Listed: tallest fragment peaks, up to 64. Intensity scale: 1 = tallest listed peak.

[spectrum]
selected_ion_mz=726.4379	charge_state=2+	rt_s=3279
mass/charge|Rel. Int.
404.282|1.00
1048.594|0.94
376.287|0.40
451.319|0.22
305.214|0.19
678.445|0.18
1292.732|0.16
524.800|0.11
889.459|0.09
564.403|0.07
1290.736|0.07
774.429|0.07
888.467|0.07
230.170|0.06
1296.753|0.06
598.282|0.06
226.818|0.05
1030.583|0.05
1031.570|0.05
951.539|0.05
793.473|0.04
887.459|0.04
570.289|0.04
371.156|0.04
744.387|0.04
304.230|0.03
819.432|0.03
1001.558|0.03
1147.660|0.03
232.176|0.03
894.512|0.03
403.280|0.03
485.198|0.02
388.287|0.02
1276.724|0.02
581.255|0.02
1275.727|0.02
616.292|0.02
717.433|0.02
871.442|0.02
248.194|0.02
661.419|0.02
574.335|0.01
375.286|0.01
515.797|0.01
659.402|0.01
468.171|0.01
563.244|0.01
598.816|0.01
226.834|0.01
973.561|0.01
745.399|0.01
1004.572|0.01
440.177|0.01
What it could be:
1. [TMTpro]-VPGTDNLK[TMTpro] | 0.99
Modified residues: a TMTpro tag on the N-terminus and a TMTpro tag on K8 | Formula: C52[13C]14H112N12[15N]4O19 | Theoretical neutral mass: 1450.8641 Da | Precursor mass error: -1.9 ppm | Source protein: Serine protease/subtilase (Bd1283, Q6MNH2)
Annotated peaks: whole tag at 305.21, int. PGTD at 371.16, a1 at 376.29, b1 at 404.28, y1 at 451.32, int. PGTDN at 485.20, y7-H2O^2 at 515.80, y7^2 at 524.80, y2 at 564.40, int. PGTDNL at 598.28, b4 at 659.40, y3-NH3 at 661.42, y3 at 678.45, precursor-H2O^2 at 717.43, b5 at 774.43, y4 at 793.47, b6-NH3 at 871.44, b6 at 888.47, y5 at 894.51, y6 at 951.54, a7 at 973.56, b7 at 1001.56, y7-H2O at 1030.58, y7-NH3 at 1031.57, y7 at 1048.59

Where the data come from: Sample source (organism): Bdellovibrio bacteriovorus HD100. Experimental condition: strain: HD100 and K-12 MG1655; material: cell pellet; genotype: wild type; medium: Ca/HEPES buffer. Peptides were produced with trypsin as the protease. The measurements were made on Orbitrap Fusion Lumos.